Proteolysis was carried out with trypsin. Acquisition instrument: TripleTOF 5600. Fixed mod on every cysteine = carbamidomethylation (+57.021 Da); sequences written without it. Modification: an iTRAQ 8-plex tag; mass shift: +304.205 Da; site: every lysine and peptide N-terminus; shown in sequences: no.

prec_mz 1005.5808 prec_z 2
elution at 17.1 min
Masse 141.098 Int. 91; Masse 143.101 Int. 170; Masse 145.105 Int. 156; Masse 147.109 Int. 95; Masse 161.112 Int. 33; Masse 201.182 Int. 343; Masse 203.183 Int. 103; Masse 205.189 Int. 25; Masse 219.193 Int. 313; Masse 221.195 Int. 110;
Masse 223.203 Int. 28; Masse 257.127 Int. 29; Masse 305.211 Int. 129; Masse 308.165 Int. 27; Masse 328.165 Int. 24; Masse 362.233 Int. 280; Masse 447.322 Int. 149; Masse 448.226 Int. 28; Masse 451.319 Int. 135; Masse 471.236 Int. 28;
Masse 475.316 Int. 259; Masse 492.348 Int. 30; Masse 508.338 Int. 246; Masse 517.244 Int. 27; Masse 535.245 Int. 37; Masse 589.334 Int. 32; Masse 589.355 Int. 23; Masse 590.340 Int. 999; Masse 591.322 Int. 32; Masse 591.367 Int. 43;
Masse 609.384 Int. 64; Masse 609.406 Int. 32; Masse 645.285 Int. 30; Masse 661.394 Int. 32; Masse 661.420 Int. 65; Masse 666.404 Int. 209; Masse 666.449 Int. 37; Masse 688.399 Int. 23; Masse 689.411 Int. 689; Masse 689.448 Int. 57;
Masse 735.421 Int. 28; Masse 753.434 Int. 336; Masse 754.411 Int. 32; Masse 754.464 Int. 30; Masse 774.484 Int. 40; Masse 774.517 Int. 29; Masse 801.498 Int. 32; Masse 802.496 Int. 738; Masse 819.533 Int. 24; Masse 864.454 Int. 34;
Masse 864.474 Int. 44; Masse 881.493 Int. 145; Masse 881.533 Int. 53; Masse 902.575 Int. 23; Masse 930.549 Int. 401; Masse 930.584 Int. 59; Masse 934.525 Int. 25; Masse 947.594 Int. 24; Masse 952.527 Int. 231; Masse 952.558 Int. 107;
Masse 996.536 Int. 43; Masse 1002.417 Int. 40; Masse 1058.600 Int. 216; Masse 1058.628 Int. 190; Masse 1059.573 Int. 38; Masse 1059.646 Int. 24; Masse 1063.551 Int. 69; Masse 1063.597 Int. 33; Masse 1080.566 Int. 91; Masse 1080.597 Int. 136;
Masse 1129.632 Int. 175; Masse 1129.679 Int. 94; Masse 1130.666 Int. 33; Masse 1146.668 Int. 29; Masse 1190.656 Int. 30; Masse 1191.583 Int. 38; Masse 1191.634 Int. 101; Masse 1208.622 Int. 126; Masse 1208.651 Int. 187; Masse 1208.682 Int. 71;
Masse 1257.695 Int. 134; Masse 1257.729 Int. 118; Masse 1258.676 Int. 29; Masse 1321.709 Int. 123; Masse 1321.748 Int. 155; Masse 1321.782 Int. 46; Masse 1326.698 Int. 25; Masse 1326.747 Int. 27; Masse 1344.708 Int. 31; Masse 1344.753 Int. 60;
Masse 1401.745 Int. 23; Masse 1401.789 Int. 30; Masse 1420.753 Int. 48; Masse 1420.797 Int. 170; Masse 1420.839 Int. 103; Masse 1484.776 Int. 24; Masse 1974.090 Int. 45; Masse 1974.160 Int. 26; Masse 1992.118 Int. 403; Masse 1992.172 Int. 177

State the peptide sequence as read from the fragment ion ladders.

The precursor at m/z 1005.5808, charge 2+, has a neutral mass of 2009.147 Da.

y ladder (C-terminus first), start = water + proton (19.018):
y1 451.319: +432.301 = K(+304.21)
y2 508.338: +57.019 = G
y3 609.384: +101.046 = T
y4 666.404: +57.020 = G
y5 753.434: +87.030 = S
y6 881.493: +128.059 = Q
y7 952.527: +71.034 = A
y8 1080.597: +128.070 = Q
y9 1208.651: +128.054 = Q
y10 1321.748: +113.097 = L/I
y11 1420.797: +99.049 = V
Last y ion to MH+: 589.36 = a gap that could be E + R, or V + W, after taking off the terminal +304.21

b series, N-terminal residue first, counted from a proton (1.007):
b1 362.233: +361.226 = G with the terminal +304.21
b2 475.316: +113.083 = L/I
b3 590.340: +115.024 = D
b4 689.411: +99.071 = V
b5 802.496: +113.085 = L/I
b6 930.549: +128.053 = Q
b8 1129.632: +199.083 = a gap that could be A + Q
b9 1257.695: +128.063 = Q
b11 1401.745: +144.050 = a gap that could be G + S
From: last b ion; to: whole peptide (MH+ - H2O); difference: 590.40 = a stretch of undetermined residues

GLDVIQQAQSGTGK matches; calculated mass 2009.137 Da. Telling L from I takes more than these masses.

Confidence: high, 99%
Interpreted peaks:
m/z 590.340: b3
m/z 802.496: b5
m/z 689.411: b4
m/z 930.549: b6
m/z 753.434: y5
m/z 362.233: b1
m/z 475.316: b2
m/z 508.338: y2
m/z 952.527: y7
m/z 666.404: y4
m/z 1058.628: b7
m/z 1208.651: y9
m/z 1129.632: b8
m/z 1420.797: y11
m/z 1321.748: y10
m/z 447.322: a2
m/z 881.493: y6
m/z 1080.597: y8
m/z 451.319: y1
m/z 1257.695: b9
m/z 305.211: cleaved tag
m/z 1191.634: y9-NH3
m/z 1063.551: y8-NH3
m/z 609.384: y3
m/z 1344.753: b10
m/z 864.474: y6-NH3
m/z 591.367: y3-H2O
m/z 1190.656: y9-H2O
m/z 735.421: y5-H2O
m/z 1326.747: b10-H2O
m/z 934.525: y7-H2O
m/z 1484.776: b12-H2O
m/z 1401.745: b11